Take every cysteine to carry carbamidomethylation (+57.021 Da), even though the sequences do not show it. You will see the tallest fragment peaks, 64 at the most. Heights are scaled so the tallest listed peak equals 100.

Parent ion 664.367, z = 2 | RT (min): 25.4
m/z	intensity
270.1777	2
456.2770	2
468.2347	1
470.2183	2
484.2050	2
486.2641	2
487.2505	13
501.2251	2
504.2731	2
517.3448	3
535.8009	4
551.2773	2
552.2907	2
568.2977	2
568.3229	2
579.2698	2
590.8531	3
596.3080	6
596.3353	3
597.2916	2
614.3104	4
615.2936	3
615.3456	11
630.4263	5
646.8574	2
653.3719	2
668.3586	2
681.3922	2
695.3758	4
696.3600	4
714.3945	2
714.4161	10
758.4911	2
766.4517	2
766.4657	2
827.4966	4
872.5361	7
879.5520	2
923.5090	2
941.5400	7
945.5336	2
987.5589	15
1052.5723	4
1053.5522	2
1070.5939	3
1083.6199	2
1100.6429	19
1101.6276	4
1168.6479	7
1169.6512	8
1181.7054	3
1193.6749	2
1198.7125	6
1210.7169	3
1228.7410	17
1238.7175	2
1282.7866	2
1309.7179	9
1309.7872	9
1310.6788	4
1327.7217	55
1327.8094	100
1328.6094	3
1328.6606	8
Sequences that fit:
  GTVENLVKPENK (confidence 99%)
Mods: none | Elemental formula: C57H98N16O20 | Share of listed intensity explained: 35% | Cleavages seen: 7 of 11 | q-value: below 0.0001
Matched peaks:
y4 487.2505
y5 +K 615.3456
y6 +V 714.4161
y7 +L 827.4966
y8 +N 941.5400
y9 +E 1070.5939
y9²⁺ 535.8009
y10 +V 1169.6512
b5 501.2251
b6 +L 614.3104
y4-NH3 470.2183
y9-H2O 1052.5723
y9-NH3 1053.5522
b5-NH3 484.2050
b6-H2O 596.3080
b6-NH3 597.2916
b7-H2O 695.3758
b7-NH3 696.3600
parent 1327.7217
Likely co-fragmented peptide: VKIDNQIITRK, charge 2, m/z 664.41; its peaks: y4 517.3448, y5 630.4263, y6 758.4911, y7 872.5361, y8 987.5589, y9 1100.6429, b10 1181.7054, y10 1228.7410

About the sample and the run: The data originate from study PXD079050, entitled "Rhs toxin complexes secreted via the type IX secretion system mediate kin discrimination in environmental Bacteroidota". The specimen is from Chryseobacterium nematophagum. Sample conditions: material: culture supernatant (secreted proteins); genotype: wild type; time: overnight culture; extract: TCA precipitation. Digestion of the proteins employed trypsin. Measured on timsTOF HT.